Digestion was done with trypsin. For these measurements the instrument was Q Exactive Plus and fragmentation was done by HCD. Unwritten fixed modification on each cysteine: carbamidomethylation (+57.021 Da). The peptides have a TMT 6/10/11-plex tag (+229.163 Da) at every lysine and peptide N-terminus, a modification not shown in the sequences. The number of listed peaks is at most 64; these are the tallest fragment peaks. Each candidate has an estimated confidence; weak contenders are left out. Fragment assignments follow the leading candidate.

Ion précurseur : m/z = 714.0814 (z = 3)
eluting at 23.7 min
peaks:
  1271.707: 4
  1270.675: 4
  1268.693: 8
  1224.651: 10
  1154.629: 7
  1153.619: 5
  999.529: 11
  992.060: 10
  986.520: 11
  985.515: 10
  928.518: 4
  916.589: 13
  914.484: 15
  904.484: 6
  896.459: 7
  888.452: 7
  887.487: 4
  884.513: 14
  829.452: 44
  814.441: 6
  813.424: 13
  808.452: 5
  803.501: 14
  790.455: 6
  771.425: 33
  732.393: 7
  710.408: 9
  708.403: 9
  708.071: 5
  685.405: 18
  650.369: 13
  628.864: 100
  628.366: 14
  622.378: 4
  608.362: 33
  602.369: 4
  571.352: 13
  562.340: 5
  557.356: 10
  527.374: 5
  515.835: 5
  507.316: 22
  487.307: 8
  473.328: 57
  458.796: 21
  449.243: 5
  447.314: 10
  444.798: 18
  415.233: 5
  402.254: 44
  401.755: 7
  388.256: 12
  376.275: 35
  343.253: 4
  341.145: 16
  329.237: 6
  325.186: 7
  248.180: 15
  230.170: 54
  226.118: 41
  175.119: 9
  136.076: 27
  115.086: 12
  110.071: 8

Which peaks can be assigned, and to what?
628.864 (b7²⁺) | 230.170 (cleaved tag) | 402.254 (b3²⁺) | 226.118 (int(PQ)) | 376.275 (y1) | 608.362 (y3) | 771.425 (y4) | 136.076 (immonium Y) | 507.316 (y2) | 458.796 (b4²⁺) | 685.405 (b8²⁺) | 341.145 (int(PQD)) | 803.501 (b3) | 884.513 (y5) | 571.352 (b6²⁺) | 916.589 (b4) | 999.529 (y6) | 1224.651 (y8) | 708.403 (parent-NH3³⁺) | 808.452 (b10-H2O²⁺) | 708.071 (parent-H2O³⁺)

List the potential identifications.
KSELPQDIYTMK (confident, 99%)

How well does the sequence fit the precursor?
The calculated m/z comes out at 714.0812, for an error of +0.3 ppm.